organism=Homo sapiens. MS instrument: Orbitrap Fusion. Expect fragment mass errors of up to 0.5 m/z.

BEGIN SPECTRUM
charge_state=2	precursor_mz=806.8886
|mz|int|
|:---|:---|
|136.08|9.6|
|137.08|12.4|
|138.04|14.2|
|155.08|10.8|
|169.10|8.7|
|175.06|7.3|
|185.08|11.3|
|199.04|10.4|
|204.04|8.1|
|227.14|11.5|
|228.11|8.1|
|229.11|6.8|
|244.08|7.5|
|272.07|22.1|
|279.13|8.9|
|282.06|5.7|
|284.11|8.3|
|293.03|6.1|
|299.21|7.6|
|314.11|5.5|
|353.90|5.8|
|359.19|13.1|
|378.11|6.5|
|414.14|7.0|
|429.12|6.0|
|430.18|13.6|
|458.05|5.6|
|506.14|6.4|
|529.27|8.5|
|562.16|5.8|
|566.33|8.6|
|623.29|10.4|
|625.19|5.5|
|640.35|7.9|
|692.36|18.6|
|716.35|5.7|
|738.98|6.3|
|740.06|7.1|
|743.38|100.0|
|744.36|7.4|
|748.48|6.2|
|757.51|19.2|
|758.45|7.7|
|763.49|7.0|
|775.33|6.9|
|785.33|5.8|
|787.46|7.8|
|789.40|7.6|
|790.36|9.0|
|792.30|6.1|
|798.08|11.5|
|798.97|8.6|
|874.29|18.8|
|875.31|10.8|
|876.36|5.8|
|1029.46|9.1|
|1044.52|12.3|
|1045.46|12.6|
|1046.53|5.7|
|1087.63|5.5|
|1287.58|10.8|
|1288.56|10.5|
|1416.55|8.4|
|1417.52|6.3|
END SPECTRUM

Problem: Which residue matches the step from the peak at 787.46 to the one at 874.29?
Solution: They sit 86.83 apart, and that matches serine (S) (residue mass 87.03).

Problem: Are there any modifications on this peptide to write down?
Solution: Yes, it bears a heavy SILAC label on R16.

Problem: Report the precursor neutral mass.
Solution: It comes to 1611.763 Da, via (m/z − 1.00728) × 2.

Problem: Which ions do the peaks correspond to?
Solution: y1 +R(+10) at 185.08, y2 +S at 272.07, y6 at 716.35, y7 +A at 787.46, y8 +S at 874.29, y10 +GI at 1044.52, y13 +GGE at 1287.58, y14 +E at 1416.55, y15 2+ +P at 757.51, a2 at 169.10, p-H2O 2+ at 798.08, y8 iso1 at 875.31, y13 iso1 at 1288.56, y14 iso1 at 1417.52

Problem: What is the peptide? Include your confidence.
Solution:
1) VPEGGEGISATEVDSR(+10): 99%